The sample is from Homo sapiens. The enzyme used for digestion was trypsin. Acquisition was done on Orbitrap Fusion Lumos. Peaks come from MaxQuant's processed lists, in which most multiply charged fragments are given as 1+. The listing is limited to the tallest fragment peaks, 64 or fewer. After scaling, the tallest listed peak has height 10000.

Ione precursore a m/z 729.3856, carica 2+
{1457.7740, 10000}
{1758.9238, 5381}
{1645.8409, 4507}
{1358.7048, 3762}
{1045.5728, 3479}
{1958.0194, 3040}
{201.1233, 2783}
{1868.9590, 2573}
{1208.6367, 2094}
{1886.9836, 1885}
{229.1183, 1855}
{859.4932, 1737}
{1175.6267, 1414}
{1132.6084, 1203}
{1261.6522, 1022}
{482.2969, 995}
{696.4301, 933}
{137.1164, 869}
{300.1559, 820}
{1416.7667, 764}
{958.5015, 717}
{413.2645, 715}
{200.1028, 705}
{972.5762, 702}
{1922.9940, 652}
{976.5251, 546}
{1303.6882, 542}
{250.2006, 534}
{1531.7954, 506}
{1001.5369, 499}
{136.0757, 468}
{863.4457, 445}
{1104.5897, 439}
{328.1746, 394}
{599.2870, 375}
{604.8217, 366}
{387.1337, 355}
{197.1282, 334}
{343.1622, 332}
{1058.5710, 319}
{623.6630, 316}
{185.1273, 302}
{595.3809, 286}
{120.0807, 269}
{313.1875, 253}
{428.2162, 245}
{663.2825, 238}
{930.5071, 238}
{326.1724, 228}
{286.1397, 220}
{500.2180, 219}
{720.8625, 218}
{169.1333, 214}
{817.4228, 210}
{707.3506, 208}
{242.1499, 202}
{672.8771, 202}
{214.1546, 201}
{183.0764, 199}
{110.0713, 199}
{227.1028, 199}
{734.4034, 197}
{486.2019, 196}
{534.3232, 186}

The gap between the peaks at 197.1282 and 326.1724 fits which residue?
It works out to 129.0442, which fits glutamate (E) (residue mass 129.0426).

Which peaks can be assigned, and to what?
{"185.1273": "y1", "482.2969": "y4", "595.3809": "y5", "696.4301": "y6", "859.4932": "y7", "972.5762": "y8", "1132.6084": "y9", "1261.6522": "y10", "1358.7048": "y11", "197.1282": "b2", "326.1724": "b3", "486.2019": "b4", "599.2870": "b5", "169.1333": "a2", "1457.7740": "parent", "136.0757": "immonium Y"}

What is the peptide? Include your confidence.
#1 VPEC(cam)LYTLPSLR(+10) (99%)

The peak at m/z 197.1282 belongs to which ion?
The ion b2 gives the peak at m/z 197.1282; it corresponds to the first 2 residues (VP), charge 1+.

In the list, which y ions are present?
y1, y4, y5, y6, y7, y8, y9, y10 and y11.